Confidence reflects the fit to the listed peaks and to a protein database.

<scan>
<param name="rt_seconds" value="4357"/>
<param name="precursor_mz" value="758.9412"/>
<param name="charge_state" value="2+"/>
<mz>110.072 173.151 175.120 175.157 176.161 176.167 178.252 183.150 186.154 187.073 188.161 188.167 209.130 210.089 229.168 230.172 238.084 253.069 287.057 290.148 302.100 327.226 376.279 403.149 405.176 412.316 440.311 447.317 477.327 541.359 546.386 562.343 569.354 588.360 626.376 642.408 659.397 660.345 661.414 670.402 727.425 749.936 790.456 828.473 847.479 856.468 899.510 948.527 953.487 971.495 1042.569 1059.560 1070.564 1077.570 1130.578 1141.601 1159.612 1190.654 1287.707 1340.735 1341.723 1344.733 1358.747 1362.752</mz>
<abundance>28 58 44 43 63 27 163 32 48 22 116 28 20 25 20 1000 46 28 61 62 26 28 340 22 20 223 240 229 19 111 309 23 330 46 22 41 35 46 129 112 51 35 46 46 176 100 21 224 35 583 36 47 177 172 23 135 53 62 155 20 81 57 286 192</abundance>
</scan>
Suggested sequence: [TMT6plex]-PIETGEDVAK[TMT6plex]
Match probability: 99%
Other contenders: nothing close
Molecular formula: C61[13C]8H115N13[15N]2O22 | Precursor mass error: +8.5 ppm | Intensity explained: 72% | Bond coverage: 9 of 9 | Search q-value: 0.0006 | Protein's organism: Desulfitobacterium hafniense
Fragment ions: y1 = 376.279 | y2 = 447.317 | y3 = 546.386 | y4 = 661.414 | y5 = 790.456 | y6 = 847.479 | y7 = 948.527 | y8 = 1077.570 | y9 = 1190.654 | b1 = 327.226 | b2 = 440.311 | b3 = 569.354 | b4 = 670.402 | b5 = 727.425 | b6 = 856.468 | b7 = 971.495 | b8 = 1070.564 | b9 = 1141.601 | y8-H2O = 1059.560 | b7-H2O = 953.487 | a2 = 412.316 | a3 = 541.359 | a4 = 642.408 | a6 = 828.473 | a8 = 1042.569 | p-H2O²⁺ = 749.936 | int(GE) = 187.073 | int(GED) = 302.100 | int(TGED) = 403.149 | whole tag = 230.172

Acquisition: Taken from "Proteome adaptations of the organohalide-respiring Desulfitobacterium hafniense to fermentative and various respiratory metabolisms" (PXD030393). Sample from Desulfitobacterium hafniense DCB-2. Conditions of this sample: strain: DCB-2; material: cells; extract: OFF-Gel peptide fraction; fraction: 01. Digestion protease: trypsin. Instrument = Orbitrap Fusion Lumos; fragmentation = HCD.